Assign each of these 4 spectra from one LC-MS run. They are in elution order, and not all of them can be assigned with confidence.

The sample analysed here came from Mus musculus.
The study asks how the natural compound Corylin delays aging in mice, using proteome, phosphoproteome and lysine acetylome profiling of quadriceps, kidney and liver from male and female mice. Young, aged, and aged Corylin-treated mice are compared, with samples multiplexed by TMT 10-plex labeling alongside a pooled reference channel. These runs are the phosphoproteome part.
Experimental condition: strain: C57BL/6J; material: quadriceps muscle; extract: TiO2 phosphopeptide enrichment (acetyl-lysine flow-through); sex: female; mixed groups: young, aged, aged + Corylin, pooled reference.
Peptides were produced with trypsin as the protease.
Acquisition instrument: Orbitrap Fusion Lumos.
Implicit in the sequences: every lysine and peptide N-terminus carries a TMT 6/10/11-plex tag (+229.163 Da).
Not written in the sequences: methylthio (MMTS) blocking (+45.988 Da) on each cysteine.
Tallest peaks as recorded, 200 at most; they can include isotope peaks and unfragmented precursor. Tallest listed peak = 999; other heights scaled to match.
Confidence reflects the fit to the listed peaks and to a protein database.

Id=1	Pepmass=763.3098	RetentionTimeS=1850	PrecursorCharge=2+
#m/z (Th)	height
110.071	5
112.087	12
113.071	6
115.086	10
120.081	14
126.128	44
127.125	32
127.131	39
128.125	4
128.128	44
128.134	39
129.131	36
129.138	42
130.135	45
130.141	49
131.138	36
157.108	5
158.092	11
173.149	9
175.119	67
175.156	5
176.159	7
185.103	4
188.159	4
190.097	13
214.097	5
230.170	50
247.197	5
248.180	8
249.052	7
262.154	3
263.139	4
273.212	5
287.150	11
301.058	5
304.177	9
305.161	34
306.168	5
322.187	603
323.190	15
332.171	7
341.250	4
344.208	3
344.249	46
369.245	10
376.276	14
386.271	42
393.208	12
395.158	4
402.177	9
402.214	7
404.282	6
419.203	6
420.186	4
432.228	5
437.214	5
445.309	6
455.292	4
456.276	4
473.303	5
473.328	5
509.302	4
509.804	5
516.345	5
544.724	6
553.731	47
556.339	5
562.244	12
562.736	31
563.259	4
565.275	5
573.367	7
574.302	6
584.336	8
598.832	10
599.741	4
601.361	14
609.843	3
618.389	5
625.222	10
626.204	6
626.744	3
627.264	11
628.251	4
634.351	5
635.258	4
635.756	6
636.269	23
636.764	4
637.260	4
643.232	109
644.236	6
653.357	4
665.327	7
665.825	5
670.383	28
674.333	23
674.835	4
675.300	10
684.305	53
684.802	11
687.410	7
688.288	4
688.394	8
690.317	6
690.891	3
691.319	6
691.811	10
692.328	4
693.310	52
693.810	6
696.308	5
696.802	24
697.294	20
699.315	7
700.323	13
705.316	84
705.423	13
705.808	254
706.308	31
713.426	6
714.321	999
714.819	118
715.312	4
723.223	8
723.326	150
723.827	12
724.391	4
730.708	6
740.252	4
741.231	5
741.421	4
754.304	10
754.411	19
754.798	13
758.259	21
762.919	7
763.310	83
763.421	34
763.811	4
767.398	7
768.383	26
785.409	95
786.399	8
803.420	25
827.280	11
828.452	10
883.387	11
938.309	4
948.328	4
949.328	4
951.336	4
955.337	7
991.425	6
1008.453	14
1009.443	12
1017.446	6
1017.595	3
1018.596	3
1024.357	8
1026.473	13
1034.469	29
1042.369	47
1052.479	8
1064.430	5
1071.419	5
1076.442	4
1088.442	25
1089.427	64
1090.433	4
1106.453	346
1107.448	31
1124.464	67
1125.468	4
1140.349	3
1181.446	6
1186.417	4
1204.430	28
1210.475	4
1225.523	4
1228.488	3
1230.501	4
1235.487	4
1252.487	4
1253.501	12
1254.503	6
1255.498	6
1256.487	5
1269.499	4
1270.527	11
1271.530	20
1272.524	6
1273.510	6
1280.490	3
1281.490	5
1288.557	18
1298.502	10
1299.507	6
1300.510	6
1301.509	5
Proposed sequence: RSQS[Phospho]DCGDFR
Est. probability: 98%
PTMs: phosphorylation on S4
Mass error: -0.2 ppm
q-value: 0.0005
Measured neutral mass: 1524.605 Da
Peak assignments:
ion	m/z
imm R-NH3	112.087
imm F	120.081
reporter	126.128
reporter	127.125
reporter	127.131
reporter	128.125
reporter	128.128
reporter	128.134
reporter	129.131
reporter	129.138
reporter	130.135
reporter	130.141
reporter	131.138
y1-H2O	157.108
y1-NH3	158.092
y1	175.119
whole tag	230.170
y2-H2O	304.177
y2-NH3	305.161
y2	322.187
y2 iso1	323.190
b1	386.271
b5-H3PO4++	393.208
y3-H2O	419.203
y3-NH3	420.186
y3	437.214
a2	445.309
b2-H2O	455.292
b2-NH3	456.276
b2	473.303
b8-H3PO4++	553.731
a3	573.367
b3-NH3	584.336
b3	601.361
y5-H2O	625.222
y5-NH3	626.204
b9-H3PO4++	627.264
y5	643.232
y5 iso1	644.236
b4-H3PO4	670.383
p-H3PO4++	714.321
p-H3PO4++ iso1	714.819
y6-H2O	740.252
y6-NH3	741.231
p-H2O++	754.304
p-NH3++	754.798
y6	758.259
p++	763.310
p++ iso1	763.811
b5-H3PO4	785.409
y7-H3PO4	827.280
b5	883.387
y8-H3PO4	955.337
b7-H3PO4	991.425
y9-H3PO4	1042.369
b8-H3PO4	1106.453
b8-H3PO4 iso1	1107.448
y9	1140.349
b8-H2O	1186.417
b8	1204.430

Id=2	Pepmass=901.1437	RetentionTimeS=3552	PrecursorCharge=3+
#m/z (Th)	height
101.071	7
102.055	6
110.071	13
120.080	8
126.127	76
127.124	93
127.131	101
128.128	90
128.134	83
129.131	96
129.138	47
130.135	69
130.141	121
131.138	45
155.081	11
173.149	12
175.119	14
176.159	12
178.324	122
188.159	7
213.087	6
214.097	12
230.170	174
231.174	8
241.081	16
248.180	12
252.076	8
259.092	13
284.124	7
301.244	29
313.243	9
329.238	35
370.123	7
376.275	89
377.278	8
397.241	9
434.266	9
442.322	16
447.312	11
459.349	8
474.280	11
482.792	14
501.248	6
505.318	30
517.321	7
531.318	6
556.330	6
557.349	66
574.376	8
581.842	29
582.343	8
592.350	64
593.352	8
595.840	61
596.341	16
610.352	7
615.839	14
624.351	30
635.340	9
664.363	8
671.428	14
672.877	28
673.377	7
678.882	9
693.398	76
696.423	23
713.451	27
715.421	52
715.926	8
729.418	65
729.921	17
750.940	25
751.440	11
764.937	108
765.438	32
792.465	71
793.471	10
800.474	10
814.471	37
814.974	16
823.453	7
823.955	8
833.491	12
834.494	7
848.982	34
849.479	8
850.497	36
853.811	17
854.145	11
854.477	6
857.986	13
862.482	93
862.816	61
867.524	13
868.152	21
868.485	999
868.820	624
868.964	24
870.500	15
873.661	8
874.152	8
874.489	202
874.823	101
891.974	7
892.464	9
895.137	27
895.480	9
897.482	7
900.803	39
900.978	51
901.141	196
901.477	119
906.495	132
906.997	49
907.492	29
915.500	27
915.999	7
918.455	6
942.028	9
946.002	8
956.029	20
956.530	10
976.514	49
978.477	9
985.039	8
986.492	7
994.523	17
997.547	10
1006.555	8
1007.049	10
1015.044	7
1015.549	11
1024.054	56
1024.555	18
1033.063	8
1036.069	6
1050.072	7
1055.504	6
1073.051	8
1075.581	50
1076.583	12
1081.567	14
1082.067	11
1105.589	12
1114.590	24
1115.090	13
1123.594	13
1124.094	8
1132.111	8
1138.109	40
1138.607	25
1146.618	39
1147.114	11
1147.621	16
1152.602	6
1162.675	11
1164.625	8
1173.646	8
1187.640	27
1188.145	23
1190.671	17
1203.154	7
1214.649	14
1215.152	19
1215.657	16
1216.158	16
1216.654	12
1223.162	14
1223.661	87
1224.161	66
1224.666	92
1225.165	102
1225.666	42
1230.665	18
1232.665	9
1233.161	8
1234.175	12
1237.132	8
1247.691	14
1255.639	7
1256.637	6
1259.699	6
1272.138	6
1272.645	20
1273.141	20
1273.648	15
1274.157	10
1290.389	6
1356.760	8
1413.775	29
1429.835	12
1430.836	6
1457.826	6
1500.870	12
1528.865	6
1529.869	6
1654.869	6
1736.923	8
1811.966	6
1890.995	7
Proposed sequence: VLDRPGPPEGPLAVS[Phospho]DVTSEK
Est. probability: 99%
PTMs: phosphorylation on S15
Mass error: -1.8 ppm
Measured neutral mass: 2700.409 Da
Peak assignments:
ion	m/z
imm E	102.055
reporter	126.127
reporter	127.124
reporter	127.131
reporter	128.128
reporter	128.134
reporter	129.131
reporter	129.138
reporter	130.135
reporter	130.141
reporter	131.138
int(PG)	155.081
whole tag	230.170
whole tag iso1	231.174
int(PEG)	284.124
a1	301.244
b1	329.238
y1	376.275
y1 iso1	377.278
b5-NH3++	397.241
b6++	434.266
b2	442.322
b7-NH3++	474.280
b7++	482.792
y2	505.318
b8++	531.318
b3	557.349
y3	592.350
y3 iso1	593.352
b9++	595.840
b9++ iso1	596.341
b10-NH3++	615.839
b10++	624.351
b11-NH3++	664.363
b11++	672.877
b11++ iso1	673.377
y11-H3PO4++	678.882
y4	693.398
b4-NH3	696.423
b4	713.451
b12++	729.418
b12++ iso1	729.921
b13++	764.937
b13++ iso1	765.438
y5	792.465
y5 iso1	793.471
b14++	814.471
b14++ iso1	814.974
b15-H3PO4++	848.982
b15-H3PO4++ iso1	849.479
b6-NH3	850.497
b6	867.524
p-H3PO4+++	868.485
p-H3PO4+++ iso1	868.820
y15-H3PO4++	868.964
p-H2O+++	895.137
p-H2O+++ iso1	895.480
y16-H3PO4++	897.482
p+++	901.141
p+++ iso1	901.477
b16-H3PO4++	906.495
b16-H3PO4++ iso1	906.997
b16-H3PO4++ iso2	907.492
y17-H3PO4++	946.002
b17-H3PO4++	956.029
b17-H3PO4++ iso1	956.530
y7-H3PO4	976.514
b18-H3PO4++	1006.555
b18-H3PO4++ iso1	1007.049
y18-H3PO4++	1024.054
y18-H3PO4++ iso1	1024.555
b19-H3PO4++	1050.072
y18++	1073.051
y8-H3PO4	1075.581
y8-H3PO4 iso1	1076.583
y19-H3PO4++	1081.567
y19-H3PO4++ iso1	1082.067
b20-H3PO4++	1114.590
b20-H3PO4++ iso1	1115.090
y20-H3PO4++	1138.109
y20-H3PO4++ iso1	1138.607
y9-H3PO4	1146.618
y9-H3PO4 iso1	1147.621
a9	1162.675
b9-NH3	1173.646
b9	1190.671
b10-NH3	1230.665
b10	1247.691
y10-H3PO4	1259.699
y11-H3PO4	1356.760
y12-H3PO4	1413.775
a12	1429.835
a12 iso1	1430.836
b12	1457.826
a13	1500.870
b13	1528.865
b13 iso1	1529.869
y15-H3PO4	1736.923
y17-H3PO4	1890.995

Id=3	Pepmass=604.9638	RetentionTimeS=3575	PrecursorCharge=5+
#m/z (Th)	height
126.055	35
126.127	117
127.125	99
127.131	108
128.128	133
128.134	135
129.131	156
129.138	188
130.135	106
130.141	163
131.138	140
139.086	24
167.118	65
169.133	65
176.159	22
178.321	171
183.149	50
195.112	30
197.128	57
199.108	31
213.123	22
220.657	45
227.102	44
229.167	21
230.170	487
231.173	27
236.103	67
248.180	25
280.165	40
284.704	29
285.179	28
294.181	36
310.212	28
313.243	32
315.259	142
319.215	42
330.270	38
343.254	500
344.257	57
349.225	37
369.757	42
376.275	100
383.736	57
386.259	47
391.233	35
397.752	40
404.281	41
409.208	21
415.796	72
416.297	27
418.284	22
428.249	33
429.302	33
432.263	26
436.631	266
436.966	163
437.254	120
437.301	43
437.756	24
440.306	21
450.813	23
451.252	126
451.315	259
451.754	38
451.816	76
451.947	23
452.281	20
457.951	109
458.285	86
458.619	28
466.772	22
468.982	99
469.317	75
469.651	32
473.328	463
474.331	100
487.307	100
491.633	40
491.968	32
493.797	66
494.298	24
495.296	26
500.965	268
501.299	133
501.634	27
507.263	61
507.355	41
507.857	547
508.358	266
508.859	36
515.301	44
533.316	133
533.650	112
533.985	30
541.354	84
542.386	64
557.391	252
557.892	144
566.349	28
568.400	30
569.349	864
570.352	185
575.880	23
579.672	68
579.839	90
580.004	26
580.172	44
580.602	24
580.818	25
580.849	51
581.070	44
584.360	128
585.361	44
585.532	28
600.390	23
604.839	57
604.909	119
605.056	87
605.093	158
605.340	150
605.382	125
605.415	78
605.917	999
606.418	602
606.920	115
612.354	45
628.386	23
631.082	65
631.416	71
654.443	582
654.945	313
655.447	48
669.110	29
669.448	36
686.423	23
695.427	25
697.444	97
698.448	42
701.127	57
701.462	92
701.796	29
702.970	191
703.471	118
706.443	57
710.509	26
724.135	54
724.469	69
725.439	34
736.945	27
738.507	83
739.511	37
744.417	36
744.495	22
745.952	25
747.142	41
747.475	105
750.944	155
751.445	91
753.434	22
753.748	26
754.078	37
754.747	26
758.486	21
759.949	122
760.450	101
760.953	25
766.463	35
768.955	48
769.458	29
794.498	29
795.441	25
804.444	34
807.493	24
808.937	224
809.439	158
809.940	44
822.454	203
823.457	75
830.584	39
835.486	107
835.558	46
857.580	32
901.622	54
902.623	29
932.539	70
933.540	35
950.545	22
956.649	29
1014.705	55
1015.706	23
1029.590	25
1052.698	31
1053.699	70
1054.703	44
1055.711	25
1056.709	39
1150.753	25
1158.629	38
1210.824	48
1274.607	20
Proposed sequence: IPEPSS[Phospho]PIKEPPPVLAKPK
Est. probability: 80%
Competing matches: IPEPS[Phospho]SPIKEPPPVLAKPK (confidence 20%)
Measured neutral mass: 3019.783 Da
Peak assignments for the first candidate:
ion	m/z
reporter	126.127
reporter	127.125
reporter	127.131
reporter	128.128
reporter	128.134
reporter	129.131
reporter	129.138
reporter	130.135
reporter	130.141
reporter	131.138
int(PP-CO)	167.118
int(PV-CO)	169.133
int(PP)	195.112
int(PV)	197.128
int(PE-CO)	199.108
int(PE)	227.102
whole tag	230.170
whole tag iso1	231.173
int(PPV)	294.181
int(PVL)	310.212
a1	315.259
b1	343.254
b1 iso1	344.257
y1	376.275
int(PPPV)	391.233
y7+++	404.281
y3++	415.796
y3++ iso1	416.297
int(AK)	429.302
y8+++	436.631
y8+++ iso1	436.966
y8+++ iso2	437.301
b2	440.306
y4++	451.315
y4++ iso1	451.816
y9+++	468.982
y9+++ iso1	469.317
y9+++ iso2	469.651
y2	473.328
y2 iso1	474.331
int(KE)	487.307
y5++	507.857
y5++ iso1	508.358
y5++ iso2	508.859
a3	541.354
int(LAK)	542.386
y6++	557.391
y6++ iso1	557.892
int(KEP-H2O)	566.349
int(PIK)	568.400
b3	569.349
b3 iso1	570.352
int(KEP)	584.360
int(KEP) iso1	585.361
int(IKE)	600.390
y11+++	631.082
y11+++ iso1	631.416
y8++	654.443
y8++ iso1	654.945
y8++ iso2	655.447
b9-H3PO4++	695.427
int(PIKE)	697.444
int(PIKE) iso1	698.448
y13+++	701.127
y13+++ iso1	701.462
y13+++ iso2	701.796
y9++	702.970
y9++ iso1	703.471
a5	725.439
int(PVLAK)	738.507
int(PVLAK) iso1	739.511
b9++	744.417
b5	753.434
y10-H2O++	758.486
b10-H3PO4++	759.949
b10-H3PO4++ iso1	760.450
b10-H3PO4++ iso2	760.953
int(PIKEP)	794.498
b10++	808.937
b10++ iso1	809.439
b10++ iso2	809.940
b6-H3PO4	822.454
b6-H3PO4 iso1	823.457
y3	830.584
int(PPVLAK)	835.558
y4	901.622
y4 iso1	902.623
y5	1014.705
y5 iso1	1015.706
y7	1210.824

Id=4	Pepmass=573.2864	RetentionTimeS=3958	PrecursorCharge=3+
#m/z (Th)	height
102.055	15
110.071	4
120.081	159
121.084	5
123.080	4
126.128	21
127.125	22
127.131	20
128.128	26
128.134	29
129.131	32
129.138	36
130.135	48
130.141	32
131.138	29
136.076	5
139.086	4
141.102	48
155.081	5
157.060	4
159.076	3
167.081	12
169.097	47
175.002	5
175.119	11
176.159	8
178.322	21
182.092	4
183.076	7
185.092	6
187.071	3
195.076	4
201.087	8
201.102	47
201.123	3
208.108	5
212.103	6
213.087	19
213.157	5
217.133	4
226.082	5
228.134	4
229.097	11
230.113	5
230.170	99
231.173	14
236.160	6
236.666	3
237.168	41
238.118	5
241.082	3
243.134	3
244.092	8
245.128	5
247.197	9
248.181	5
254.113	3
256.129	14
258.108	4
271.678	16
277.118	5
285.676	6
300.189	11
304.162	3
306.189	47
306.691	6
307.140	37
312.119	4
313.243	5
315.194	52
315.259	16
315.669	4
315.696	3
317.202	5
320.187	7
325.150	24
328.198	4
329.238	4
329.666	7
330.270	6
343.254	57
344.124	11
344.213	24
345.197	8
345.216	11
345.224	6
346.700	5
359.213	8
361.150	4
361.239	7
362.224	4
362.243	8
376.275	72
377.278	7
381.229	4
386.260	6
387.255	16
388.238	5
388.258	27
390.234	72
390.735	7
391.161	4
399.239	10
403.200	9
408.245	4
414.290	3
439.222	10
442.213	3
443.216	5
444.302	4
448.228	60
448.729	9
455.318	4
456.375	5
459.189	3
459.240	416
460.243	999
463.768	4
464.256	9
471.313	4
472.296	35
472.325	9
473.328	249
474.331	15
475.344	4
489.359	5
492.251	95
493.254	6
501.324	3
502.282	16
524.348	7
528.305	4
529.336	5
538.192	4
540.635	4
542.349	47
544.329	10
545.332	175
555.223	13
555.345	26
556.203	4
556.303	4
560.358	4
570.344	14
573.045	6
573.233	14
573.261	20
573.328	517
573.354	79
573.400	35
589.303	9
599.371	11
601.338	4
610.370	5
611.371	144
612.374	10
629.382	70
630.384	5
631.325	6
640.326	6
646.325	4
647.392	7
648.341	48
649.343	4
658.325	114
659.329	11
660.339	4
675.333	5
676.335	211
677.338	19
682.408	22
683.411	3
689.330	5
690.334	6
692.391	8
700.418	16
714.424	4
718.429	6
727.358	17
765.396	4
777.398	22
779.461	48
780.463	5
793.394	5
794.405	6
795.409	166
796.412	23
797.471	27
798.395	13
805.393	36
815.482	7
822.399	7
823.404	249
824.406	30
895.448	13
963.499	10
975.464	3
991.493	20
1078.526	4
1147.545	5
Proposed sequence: LCPSFPASS[Phospho]PK
Est. probability: 98%
PTMs: phosphorylation on S9
Mass error: -0.7 ppm
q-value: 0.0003
Measured neutral mass: 1716.837 Da
Peak assignments:
ion	m/z
imm F	120.081
imm F iso1	121.084
reporter	126.128
reporter	127.125
reporter	127.131
reporter	128.128
reporter	128.134
reporter	129.131
reporter	129.138
reporter	130.135
reporter	130.141
reporter	131.138
whole tag	230.170
whole tag iso1	231.173
y2++	237.168
int(PAS-H2O)	238.118
int(PAS)	256.129
y3-H3PO4++	271.678
y4-H3PO4++	315.194
a1	315.259
y4-H3PO4++ iso1	315.696
b1	343.254
y1	376.275
y1 iso1	377.278
y6-H3PO4++	399.239
int(SFPA)	403.200
y6-H2O++	439.222
y6++	448.228
y6++ iso1	448.729
y2-H2O	455.318
a2	464.256
y2	473.328
y2 iso1	474.331
b2	492.251
b2 iso1	493.254
y3-H3PO4	542.349
b3	589.303
y4-H3PO4	629.382
y4-H3PO4 iso1	630.384
y3	640.326
a4	648.341
a4 iso1	649.343
b4-H2O	658.325
b4-H2O iso1	659.329
b4	676.335
b4 iso1	677.338
y5-H3PO4	700.418
y4	727.358
a5	795.409
a5 iso1	796.412
y6-H3PO4	797.471
y5	798.395
b5-H2O	805.393
b5	823.404
b5 iso1	824.406
y6	895.448
a7	963.499
b7	991.493
b8	1078.526
b9-H3PO4	1147.545